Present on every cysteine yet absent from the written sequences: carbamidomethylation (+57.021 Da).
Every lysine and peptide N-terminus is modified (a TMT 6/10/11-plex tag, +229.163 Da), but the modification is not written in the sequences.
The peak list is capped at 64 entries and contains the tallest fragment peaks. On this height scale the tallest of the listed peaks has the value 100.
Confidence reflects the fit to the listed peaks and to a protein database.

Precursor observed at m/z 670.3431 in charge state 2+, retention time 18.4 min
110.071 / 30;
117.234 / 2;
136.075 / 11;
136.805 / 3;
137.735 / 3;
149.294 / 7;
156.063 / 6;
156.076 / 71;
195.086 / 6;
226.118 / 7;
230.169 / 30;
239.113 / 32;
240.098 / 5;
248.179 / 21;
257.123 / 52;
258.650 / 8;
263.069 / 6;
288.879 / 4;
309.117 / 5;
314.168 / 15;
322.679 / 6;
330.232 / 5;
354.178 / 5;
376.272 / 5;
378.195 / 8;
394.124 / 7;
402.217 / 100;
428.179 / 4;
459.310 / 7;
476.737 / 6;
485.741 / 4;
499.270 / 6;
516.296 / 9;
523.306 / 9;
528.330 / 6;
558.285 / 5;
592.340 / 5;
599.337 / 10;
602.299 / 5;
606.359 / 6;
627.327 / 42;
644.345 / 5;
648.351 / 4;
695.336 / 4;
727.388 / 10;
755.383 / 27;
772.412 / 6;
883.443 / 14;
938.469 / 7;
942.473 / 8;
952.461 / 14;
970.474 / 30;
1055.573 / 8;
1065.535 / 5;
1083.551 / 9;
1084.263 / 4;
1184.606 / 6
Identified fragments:
m/z 156.08: y1
m/z 257.12: y2
m/z 938.47: y8
m/z 402.22: b2
m/z 499.27: b3
m/z 627.33: b4
m/z 755.38: b5
m/z 883.44: b6
m/z 970.47: b7
m/z 1083.55: b8
m/z 1184.61: b9
m/z 239.11: y2-H2O
m/z 952.46: b7-H2O
m/z 599.34: a4
m/z 727.39: a5
m/z 942.47: a7
m/z 226.12: internal-PQ
m/z 354.18: internal-PQQ
m/z 110.07: imm H
m/z 230.17: whole tag
What it could be:
- GDPQQQSITH | very strong
Matched intensity: 69%
Cleavages seen: 8 of 9
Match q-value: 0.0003
Stretches of unproven order: G1-D2

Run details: Species listed for the study: Homo sapiens and Mus musculus. Experimental condition: method: TMT isobaric labelling, high pH reversed-phase fractionation, nanoLC-MS/MS DDA; fraction: fraction 3. Proteins were proteolysed with trypsin. Fragmentation mode: HCD.